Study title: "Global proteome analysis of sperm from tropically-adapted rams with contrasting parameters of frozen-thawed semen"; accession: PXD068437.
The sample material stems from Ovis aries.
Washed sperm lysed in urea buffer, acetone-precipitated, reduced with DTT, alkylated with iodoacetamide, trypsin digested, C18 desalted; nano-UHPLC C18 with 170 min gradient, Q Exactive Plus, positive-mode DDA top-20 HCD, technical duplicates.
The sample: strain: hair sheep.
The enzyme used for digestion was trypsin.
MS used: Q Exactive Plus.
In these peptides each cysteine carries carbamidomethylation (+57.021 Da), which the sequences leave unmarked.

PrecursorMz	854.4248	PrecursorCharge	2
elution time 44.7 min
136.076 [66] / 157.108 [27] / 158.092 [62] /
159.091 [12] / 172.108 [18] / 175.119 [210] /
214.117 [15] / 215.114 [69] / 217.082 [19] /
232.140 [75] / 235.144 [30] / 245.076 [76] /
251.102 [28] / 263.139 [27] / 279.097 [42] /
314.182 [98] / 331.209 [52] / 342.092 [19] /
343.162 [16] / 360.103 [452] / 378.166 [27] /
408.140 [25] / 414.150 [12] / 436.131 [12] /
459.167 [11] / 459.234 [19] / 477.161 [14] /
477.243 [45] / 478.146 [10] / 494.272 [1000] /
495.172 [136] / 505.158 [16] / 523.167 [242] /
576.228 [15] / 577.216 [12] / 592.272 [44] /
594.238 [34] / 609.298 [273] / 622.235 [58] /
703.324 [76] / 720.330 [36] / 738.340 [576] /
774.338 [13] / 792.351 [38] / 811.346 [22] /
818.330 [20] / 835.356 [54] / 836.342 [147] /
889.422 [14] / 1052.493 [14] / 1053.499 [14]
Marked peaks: imm(Y) (136.08); b2 (214.12); b3 (343.16); y6 (703.32); y8 (889.42); y9 (1052.49); y9+i (1053.50)
Hits:
- VNELSLYSVPEDQSK (probable)
Mods: none; Formula: C74H118N18O28; Precursor error: -0.7 ppm; Share of listed intensity explained: 5%; Neutral mass: 1706.835 Da; Residues the ladder does not order: V1-N2, L4-L6, S8-V9, P10-K15